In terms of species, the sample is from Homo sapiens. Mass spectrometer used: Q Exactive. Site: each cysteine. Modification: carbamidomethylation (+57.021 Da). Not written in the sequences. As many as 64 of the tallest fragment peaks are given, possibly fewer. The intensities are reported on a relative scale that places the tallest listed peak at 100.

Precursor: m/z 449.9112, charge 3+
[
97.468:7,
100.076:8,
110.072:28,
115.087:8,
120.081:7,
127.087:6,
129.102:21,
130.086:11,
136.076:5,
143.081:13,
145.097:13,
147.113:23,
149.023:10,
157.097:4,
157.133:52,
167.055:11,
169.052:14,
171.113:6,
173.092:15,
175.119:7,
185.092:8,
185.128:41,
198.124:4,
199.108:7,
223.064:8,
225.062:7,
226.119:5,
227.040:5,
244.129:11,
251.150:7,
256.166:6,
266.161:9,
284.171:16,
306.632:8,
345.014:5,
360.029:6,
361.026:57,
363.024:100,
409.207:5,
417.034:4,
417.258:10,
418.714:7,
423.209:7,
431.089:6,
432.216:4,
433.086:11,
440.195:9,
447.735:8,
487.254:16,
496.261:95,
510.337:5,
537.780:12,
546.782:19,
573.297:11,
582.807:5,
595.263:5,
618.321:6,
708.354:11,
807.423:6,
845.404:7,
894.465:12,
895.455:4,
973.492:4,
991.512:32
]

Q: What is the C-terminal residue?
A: The residue is lysine (K).

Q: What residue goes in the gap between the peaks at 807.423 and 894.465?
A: Delta = 87.042; match: serine (S) (residue mass 87.032).

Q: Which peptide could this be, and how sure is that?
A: IAATPSCHLLHK
Assignment confidence: 0.99

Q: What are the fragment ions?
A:
110.07: imm H
115.09: AA-CO internal
129.10: y1-H2O
130.09: y1-NH3
143.08: AA internal
145.10: AT-CO internal
147.11: y1
157.10: PS-CO internal
157.13: a2
171.11: TP-CO internal
173.09: AT internal
185.09: PS internal
185.13: b2
199.11: TP internal
226.12: AAT-H2O internal
244.13: AAT internal
251.15: HL internal
256.17: b3
266.16: y2-H2O
284.17: y2
447.74: y7++
487.25: y8-H2O++
496.26: y8++
510.34: y4
537.78: y9-H2O++
546.78: y9++
573.30: y10-H2O++
595.26: PSCHL internal
708.35: PSCHLL internal
807.42: y6
894.47: y7
895.46: y7 M+1
973.49: y8-H2O
991.51: y8

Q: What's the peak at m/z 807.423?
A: m/z 807.423: y6, the last 6 residues (CHLLHK), charge 1+.

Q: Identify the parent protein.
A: Serine/threonine-protein kinase ATR (ATR, Q13535), residues 110 to 121.

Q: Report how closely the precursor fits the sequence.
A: Calculated m/z 449.9116 implies an error of -0.8 ppm.